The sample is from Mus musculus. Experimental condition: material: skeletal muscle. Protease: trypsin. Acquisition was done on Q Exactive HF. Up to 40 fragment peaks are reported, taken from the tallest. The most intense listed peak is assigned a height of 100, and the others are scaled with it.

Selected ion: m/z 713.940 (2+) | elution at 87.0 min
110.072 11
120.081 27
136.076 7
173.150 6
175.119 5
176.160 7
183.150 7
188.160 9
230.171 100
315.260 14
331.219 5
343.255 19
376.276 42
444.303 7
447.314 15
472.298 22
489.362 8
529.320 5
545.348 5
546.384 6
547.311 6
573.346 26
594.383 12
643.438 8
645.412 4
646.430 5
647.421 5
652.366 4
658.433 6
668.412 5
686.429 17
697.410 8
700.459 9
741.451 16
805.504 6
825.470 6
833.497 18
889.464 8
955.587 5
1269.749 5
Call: (+229.16)-LETIFFAK(+229.16)
Posterior probability: 99%
Modified residues: a TMT 6/10/11-plex tag on the N-terminus and a TMT 6/10/11-plex tag on K8; Formula: C64[13C]8H113N11[15N]2O16; Monoisotopic mass: 1425.8637 Da; Backbone bonds with an ion: 7 of 7; Protein match: Ubiquitin carboxyl-terminal hydrolase isozyme L5 (Uchl5, Q9WUP7); Protein's organism: Mus musculus; Neutral mass: 1425.865 Da; Order not fixed by the main ion series: none
Matched peaks: F immonium (120.08), whole tag (230.17), a1 (315.26), b1 (343.26), y1 (376.28), a2 (444.30), y2 (447.31), b2 (472.30), a3 (545.35), b3 (573.35), y3 (594.38), a4 (658.43), b4 (686.43), y4 (741.45), a5 (805.50), b5 (833.50), y6 (955.59)